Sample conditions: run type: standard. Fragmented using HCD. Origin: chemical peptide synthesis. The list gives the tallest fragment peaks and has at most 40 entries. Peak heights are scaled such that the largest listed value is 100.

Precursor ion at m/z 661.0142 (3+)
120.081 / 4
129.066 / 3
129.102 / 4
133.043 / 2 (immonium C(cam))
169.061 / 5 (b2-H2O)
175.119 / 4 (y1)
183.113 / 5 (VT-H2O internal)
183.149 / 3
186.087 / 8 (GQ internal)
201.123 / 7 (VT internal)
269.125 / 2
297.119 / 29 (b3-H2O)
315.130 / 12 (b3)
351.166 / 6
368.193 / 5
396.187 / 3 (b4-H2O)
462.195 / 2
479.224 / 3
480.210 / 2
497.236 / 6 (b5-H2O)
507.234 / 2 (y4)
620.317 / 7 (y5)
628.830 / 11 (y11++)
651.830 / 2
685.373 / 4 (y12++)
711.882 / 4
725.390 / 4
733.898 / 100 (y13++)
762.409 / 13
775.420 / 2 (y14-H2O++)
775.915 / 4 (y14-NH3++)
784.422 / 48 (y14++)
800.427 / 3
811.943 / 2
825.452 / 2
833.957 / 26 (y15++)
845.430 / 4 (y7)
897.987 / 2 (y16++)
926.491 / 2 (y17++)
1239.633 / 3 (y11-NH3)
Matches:
1) EGQVTPLPRGTPQLC(cam)TAR (confidence 99%)
Mods: carbamidomethylation on C15
Mass error: -0.2 ppm
Matched intensity: 82%
Neutral mass: 1980.021 Da
Residues whose order the peaks leave open: P8-T11, P12-Q13, C15-A17